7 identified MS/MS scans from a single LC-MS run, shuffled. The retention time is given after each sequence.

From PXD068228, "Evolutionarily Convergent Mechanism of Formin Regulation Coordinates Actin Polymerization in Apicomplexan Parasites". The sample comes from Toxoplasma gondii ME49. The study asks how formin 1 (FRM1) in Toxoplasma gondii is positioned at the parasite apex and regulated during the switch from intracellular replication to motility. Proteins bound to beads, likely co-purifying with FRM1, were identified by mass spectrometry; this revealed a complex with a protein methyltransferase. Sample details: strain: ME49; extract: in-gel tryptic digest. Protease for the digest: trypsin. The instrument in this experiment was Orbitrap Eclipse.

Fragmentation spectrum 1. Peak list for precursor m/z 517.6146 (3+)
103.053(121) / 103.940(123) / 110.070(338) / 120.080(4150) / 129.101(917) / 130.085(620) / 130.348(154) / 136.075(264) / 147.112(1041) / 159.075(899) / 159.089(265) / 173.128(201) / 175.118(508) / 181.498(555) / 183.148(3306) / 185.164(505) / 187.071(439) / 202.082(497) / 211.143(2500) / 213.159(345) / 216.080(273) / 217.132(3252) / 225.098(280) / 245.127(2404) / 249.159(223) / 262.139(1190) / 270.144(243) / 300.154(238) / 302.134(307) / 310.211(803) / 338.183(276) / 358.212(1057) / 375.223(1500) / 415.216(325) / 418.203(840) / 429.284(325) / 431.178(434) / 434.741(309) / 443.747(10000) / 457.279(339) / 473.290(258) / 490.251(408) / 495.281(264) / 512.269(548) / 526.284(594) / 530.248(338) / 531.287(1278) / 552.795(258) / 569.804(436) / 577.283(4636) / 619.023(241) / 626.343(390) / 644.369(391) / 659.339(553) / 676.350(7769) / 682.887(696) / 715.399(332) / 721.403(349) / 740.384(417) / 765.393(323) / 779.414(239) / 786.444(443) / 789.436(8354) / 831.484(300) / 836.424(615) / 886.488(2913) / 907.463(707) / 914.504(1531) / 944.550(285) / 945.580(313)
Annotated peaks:
- 175.118: y1 +R
- 418.203: y3 +QD
- 531.287: y4 +L
- 644.369: y5 +L
- 715.399: y6 +A
- 358.212: y6 2+
- 786.444: y7 +A
- 914.504: y9 +GA
- 526.284: y10 2+ +H
- 569.804: y11 2+ +S
- 626.343: y12 2+ +I
- 682.887: y13 2+ +L
- 187.071: b2 +DA
- 300.154: b3 +L
- 765.393: b8
- 836.424: b9 +A
- 907.463: b10 +A
- 159.075: a2
- 338.183: ISH internal
- 110.070: Imm-H
Putative IDs:
1. DALISHGAAALLQDR	high
Probable co-eluting peptide: FPLVSDLDK (2+), giving y1 147.112, b2 245.127, y2 262.139, y3 375.223, b4 457.279, y4 490.251, y5 577.283, b6 659.339, y6 676.350, y7 789.436, y8 886.488
Recorded at 70.2 min

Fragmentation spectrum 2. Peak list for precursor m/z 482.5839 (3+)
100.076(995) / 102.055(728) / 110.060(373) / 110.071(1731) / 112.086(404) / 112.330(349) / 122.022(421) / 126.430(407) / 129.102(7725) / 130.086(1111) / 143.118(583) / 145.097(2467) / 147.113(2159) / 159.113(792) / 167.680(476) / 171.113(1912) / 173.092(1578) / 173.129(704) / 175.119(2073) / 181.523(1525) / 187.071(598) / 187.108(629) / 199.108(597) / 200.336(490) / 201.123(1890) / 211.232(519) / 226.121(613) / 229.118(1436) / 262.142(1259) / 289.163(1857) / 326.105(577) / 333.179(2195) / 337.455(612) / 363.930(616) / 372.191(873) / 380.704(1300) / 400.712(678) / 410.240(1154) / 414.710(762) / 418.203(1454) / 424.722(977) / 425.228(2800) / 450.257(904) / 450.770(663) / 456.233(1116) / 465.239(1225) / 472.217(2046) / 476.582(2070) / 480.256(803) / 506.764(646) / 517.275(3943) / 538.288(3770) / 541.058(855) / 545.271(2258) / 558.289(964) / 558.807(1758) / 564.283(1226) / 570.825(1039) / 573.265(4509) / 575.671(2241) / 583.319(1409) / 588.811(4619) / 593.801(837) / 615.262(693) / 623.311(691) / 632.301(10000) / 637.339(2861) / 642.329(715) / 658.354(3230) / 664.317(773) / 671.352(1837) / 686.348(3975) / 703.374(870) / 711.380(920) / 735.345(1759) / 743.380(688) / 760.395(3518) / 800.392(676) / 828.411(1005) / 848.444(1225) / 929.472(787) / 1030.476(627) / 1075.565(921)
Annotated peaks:
- 175.119: y1 +R
- 289.163: y2 +N
- 418.203: y3 +E
- 517.275: y4 +V
- 632.301: y5 +D
- 760.395: y6 +K
- 380.704: y6 2+
- 472.217: b4
- 573.265: b5 +T
- 686.348: b6 +L
- 929.472: b8 +KD
- 465.239: b8 2+
- 372.191: y6-NH3 2+
- 456.233: b8-H2O 2+
- 545.271: a5
- 658.354: a6
- 476.582: prec-H2O 3+
- 102.055: Imm-E
- 112.086: Imm-R-NH3
Putative IDs:
1. REGETLKDVENR	high
Recorded at 15.4 min

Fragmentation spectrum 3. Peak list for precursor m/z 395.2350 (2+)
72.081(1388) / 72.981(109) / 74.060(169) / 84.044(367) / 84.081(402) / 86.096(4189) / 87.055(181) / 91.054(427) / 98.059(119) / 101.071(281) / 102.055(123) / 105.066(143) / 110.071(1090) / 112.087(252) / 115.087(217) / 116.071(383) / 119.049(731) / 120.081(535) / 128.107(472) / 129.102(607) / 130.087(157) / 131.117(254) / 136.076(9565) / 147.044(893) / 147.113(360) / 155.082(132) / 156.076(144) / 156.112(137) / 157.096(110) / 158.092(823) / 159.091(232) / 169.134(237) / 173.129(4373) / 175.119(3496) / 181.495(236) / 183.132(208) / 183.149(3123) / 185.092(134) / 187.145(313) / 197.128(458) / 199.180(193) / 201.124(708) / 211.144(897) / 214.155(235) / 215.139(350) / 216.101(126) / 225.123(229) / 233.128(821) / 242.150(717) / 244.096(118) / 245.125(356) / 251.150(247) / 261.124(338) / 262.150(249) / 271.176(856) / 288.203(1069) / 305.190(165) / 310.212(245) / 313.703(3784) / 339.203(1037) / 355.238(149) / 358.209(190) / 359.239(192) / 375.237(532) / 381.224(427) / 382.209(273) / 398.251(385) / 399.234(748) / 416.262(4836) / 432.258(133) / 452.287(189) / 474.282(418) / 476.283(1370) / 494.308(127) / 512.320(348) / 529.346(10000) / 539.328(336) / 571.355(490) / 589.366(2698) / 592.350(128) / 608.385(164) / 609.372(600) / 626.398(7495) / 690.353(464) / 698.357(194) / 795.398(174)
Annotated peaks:
- 175.119: y1 +R
- 288.203: y2 +L
- 359.239: y3 +A
- 529.346: y5 +VA
- 261.124: b2 +LM[+15.9949]
- 158.092: y1-NH3
- 271.176: y2-NH3
- 512.320: y5-NH3
- 197.128: b2-CH4SO
- 242.150: VAA internal
- 72.081: Imm-V
- 86.096: Imm-L/I
- 112.087: Imm-R-NH3
Putative IDs:
1. LM[+15.9949]VAALR	fairly high
Recorded at 40.2 min

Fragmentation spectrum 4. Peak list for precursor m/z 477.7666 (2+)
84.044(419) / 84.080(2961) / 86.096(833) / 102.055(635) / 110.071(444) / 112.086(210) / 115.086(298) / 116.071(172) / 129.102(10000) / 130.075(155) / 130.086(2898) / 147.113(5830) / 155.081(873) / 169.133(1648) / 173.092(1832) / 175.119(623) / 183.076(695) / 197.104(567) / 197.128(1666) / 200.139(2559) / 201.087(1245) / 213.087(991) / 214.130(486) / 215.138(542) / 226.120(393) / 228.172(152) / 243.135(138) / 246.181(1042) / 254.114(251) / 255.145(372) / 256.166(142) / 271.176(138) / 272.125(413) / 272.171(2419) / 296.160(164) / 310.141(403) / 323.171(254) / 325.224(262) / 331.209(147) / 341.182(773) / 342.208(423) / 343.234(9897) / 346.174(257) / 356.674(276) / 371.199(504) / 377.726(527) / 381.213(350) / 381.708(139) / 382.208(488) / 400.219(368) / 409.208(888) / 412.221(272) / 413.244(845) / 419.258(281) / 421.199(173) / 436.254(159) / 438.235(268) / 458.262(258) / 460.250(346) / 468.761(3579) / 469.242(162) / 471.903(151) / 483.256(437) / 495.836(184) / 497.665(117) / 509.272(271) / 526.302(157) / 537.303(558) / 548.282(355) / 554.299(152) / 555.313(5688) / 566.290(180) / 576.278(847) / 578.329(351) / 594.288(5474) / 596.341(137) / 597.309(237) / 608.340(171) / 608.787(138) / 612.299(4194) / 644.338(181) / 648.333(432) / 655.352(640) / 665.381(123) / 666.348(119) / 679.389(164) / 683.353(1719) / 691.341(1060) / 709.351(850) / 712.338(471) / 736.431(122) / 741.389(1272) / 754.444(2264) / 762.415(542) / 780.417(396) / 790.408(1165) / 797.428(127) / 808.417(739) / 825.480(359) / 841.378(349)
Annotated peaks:
- 147.113: y1 +K
- 246.181: y2 +V
- 343.234: y3 +P
- 458.262: y4 +D
- 555.313: y5 +P
- 342.208: y6 2+ +K
- 754.444: y7 +A
- 377.726: y7 2+
- 825.480: y8 +A
- 413.244: y8 2+
- 201.087: b2 +EA
- 272.125: b3 +A
- 400.219: b4 +K
- 612.299: b6 +PD
- 709.351: b7 +P
- 808.417: b8 +V
- 129.102: y1-H2O
- 130.086: y1-NH3
- 228.172: y2-H2O
- 325.224: y3-H2O
- 537.303: y5-H2O
- 736.431: y7-H2O
- 183.076: b2-H2O
- 254.114: b3-H2O
- 382.208: b4-H2O
- 594.288: b6-H2O
- 691.341: b7-H2O
- 346.174: b7-H2O 2+
- 790.408: b8-H2O
- 102.055: a1
- 173.092: a2
- 468.761: prec-H2O 2+
- 169.133: PV-CO internal
- 197.128: PV internal
- 200.139: AK internal
- 213.087: PD internal
- 271.176: AAK internal
- 310.141: PDP internal
- 341.182: KPD internal
- 409.208: PDPV internal
- 412.221: AKPD internal
- 438.235: KPDP internal
- 84.044: Imm-E-H2O
- 84.080: Imm-K-NH3
Putative IDs:
1. EAAKPDPVK	high
Recorded at 11.4 min

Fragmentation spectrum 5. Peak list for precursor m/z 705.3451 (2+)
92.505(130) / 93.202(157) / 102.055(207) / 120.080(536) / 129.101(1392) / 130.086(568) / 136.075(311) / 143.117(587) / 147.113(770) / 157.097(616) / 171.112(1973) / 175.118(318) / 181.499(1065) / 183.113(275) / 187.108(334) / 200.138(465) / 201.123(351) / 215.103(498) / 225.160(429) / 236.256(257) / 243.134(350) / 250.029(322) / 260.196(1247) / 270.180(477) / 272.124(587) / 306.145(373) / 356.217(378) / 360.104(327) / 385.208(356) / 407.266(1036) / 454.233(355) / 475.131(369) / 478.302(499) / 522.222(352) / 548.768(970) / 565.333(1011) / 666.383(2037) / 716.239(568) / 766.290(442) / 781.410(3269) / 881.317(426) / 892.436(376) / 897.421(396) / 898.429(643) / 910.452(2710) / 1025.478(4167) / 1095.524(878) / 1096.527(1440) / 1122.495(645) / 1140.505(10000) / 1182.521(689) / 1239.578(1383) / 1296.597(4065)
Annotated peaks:
- 147.113: y1 +K
- 260.196: y2 +L
- 407.266: y3 +F
- 478.302: y4 +A
- 565.333: y5 +S
- 666.383: y6 +T
- 781.410: y7 +D
- 910.452: y8 +E
- 1025.478: y9 +D
- 1140.505: y10 +D
- 1239.578: y11 +V
- 1296.597: y12 +G
- 171.112: b2 +LG
- 270.180: b3 +V
- 385.208: b4 +D
- 129.101: y1-H2O
- 130.086: y1-NH3
- 892.436: y8-H2O
- 1122.495: y10-H2O
- 143.117: a2
- 157.097: GV internal
- 187.108: VD-CO internal
- 215.103: VD internal
- 272.124: GVD internal
- 306.145: SAF internal
- 360.104: DDE internal
- 475.131: DDED internal
- 102.055: Imm-E
- 120.080: Imm-F
Putative IDs:
1. LGVDDEDTSAFLK	high
Recorded at 70.1 min

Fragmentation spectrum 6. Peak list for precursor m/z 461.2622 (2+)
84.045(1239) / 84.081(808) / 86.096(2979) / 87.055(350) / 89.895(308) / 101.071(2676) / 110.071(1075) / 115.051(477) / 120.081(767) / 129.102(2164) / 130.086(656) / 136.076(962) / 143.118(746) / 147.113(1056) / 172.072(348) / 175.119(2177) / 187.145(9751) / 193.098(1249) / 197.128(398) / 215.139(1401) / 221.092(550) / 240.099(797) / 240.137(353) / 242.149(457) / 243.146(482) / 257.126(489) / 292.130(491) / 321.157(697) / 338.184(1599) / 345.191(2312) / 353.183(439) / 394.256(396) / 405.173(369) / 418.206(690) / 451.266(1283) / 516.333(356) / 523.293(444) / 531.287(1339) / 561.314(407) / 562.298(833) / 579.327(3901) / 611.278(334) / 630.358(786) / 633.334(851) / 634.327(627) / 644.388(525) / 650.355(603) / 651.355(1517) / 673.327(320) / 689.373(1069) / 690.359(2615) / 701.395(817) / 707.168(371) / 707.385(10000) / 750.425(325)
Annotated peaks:
- 175.119: y1 +R
- 338.184: y2 +Y
- 451.266: y3 +L
- 579.327: y4 +Q
- 707.385: y5 +Q
- 215.139: b2 +TL
- 321.157: y2-NH3
- 561.314: y4-H2O
- 562.298: y4-NH3
- 690.359: y5-NH3
- 197.128: b2-H2O
- 187.145: a2
- 242.149: LQ internal
- 257.126: QQ internal
- 84.045: Imm-Q-NH3
- 86.096: Imm-L/I
- 101.071: Imm-Q
- 136.076: Imm-Y
Putative IDs:
1. TLQQLYR	high
Recorded at 31.1 min

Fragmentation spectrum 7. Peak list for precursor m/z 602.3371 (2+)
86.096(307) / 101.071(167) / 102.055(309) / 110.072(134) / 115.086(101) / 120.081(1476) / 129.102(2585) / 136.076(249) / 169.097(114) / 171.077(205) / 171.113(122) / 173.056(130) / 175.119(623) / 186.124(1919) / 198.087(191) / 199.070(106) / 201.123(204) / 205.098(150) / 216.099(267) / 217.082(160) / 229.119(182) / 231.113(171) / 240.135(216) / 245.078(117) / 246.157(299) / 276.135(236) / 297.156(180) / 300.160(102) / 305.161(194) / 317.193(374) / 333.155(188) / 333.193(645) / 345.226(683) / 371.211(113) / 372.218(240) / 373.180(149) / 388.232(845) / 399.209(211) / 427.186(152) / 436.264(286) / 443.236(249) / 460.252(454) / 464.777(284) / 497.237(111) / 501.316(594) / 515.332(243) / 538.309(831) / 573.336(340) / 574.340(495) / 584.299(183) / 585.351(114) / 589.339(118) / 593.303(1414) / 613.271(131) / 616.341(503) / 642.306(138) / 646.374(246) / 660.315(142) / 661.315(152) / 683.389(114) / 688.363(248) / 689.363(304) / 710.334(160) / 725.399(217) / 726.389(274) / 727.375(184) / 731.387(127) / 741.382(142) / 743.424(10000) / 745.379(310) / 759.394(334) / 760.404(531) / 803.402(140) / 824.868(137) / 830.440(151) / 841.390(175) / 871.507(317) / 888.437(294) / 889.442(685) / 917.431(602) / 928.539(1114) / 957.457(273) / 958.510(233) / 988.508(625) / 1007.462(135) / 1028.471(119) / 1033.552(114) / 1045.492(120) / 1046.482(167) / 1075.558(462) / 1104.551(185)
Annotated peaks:
- 175.119: y1 +R
- 246.157: y2 +A
- 345.226: y3 +V
- 515.332: y5 +GL
- 646.374: y6 +M
- 743.424: y7 +P
- 372.218: y7 2+
- 871.507: y8 +K
- 436.264: y8 2+
- 928.539: y9 +G
- 464.777: y9 2+
- 538.309: y10 2+ +F
- 276.135: b3 +GAF
- 333.155: b4 +G
- 958.510: b10
- 726.389: y7-NH3
- 443.236: b5-H2O
- 101.071: a2
- 305.161: a4
- 171.113: GL internal
- 186.124: GK internal
- 205.098: FG internal
- 333.193: FGK internal
- 399.209: PMGL internal
- 86.096: Imm-L/I
- 120.081: Imm-F
Putative IDs:
1. GAFGKPMGLVAR	high
Recorded at 42.6 min